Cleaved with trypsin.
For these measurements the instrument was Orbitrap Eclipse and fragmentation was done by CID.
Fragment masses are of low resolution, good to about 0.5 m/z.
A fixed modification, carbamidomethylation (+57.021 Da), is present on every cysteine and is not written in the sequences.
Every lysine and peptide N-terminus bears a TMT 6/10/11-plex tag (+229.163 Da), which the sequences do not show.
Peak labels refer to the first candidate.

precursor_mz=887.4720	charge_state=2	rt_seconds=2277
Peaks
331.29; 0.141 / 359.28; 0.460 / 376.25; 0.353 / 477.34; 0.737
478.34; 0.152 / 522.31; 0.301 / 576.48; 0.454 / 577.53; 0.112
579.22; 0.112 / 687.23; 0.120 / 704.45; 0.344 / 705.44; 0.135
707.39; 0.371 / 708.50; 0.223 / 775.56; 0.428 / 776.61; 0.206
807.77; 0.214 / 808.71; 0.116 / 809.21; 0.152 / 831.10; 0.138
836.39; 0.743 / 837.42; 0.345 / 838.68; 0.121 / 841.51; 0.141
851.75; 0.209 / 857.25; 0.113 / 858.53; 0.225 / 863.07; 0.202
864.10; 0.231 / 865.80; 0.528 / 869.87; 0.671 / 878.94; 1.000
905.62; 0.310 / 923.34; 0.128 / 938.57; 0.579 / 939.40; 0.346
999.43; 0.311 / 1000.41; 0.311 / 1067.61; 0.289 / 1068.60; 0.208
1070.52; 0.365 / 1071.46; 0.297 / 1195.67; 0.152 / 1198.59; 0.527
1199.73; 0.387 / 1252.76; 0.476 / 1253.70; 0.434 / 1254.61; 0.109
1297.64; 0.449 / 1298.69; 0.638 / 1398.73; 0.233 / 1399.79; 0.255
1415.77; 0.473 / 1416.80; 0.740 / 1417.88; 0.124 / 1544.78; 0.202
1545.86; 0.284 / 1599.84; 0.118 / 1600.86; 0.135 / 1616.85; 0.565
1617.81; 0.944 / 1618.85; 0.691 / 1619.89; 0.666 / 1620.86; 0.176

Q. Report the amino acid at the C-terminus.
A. Lysine [K].

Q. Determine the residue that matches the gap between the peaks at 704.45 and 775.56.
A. The spacing comes out at 71.11. That corresponds to alanine (A), residue mass 71.04.

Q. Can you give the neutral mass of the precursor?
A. Neutral mass = 2 × (m/z − 1.00728) = 1772.929 Da.

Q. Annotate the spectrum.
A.
836.39: b5
477.34: y2
938.57: y6
1198.59: b8
1252.76: y9
1415.77: y10
359.28: b1
576.48: y3
1297.64: b9
1253.70: y9 iso1
775.56: y5
1199.73: b8 iso1
707.39: b4
1070.52: b7
376.25: y1
939.40: y6 iso1
837.42: b5 iso1
704.45: y4
999.43: b6
522.31: b2
1071.46: b7 iso1
1067.61: y7
1399.79: b10 iso1
1398.73: b10
708.50: b4 iso1
1068.60: y7 iso1
776.61: y5 iso1
478.34: y2 iso1
1195.67: y8
331.29: a1
705.44: y4 iso1
579.22: b3
577.53: y3 iso1

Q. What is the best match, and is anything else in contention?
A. EYGQEYAQVTK
Confidence: very strong

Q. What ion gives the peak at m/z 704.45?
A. You are looking at y4 at m/z 704.45, which corresponds to the last 4 residues (QVTK), charge 1+.

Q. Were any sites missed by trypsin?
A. It has none.